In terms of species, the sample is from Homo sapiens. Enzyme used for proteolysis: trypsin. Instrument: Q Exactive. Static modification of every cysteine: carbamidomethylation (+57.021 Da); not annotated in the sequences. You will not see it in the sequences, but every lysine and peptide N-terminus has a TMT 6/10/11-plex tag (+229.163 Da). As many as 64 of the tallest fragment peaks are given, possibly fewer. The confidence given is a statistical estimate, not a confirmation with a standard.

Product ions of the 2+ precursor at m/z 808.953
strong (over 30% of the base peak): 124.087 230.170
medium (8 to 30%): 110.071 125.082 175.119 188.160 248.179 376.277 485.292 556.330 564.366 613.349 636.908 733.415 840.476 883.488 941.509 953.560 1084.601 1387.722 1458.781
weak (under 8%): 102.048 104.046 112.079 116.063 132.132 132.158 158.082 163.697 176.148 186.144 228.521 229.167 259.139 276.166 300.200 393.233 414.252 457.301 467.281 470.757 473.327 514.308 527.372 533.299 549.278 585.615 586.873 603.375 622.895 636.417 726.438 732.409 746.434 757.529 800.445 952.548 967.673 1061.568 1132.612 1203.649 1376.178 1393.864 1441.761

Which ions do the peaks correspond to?
y(1) = 175.119 | cleaved tag = 230.170 | y(2)-NH3 = 259.139 | y(2) = 276.166 | b(2) = 414.252 | a(3) = 457.301 | b(3)-H2O = 467.281 | b(3) = 485.292 | y(5) = 533.299 | b(4) = 556.330 | b(5) = 613.349 | b(6) = 726.438 | precursor-NH3^2+ = 800.445 | b(7) = 840.476 | b(8) = 953.560 | y(10) = 1061.568 | b(9) = 1084.601 | y(11) = 1132.612 | y(12) = 1203.649

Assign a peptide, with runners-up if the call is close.
PSAAGINLMIGSTR - 0.99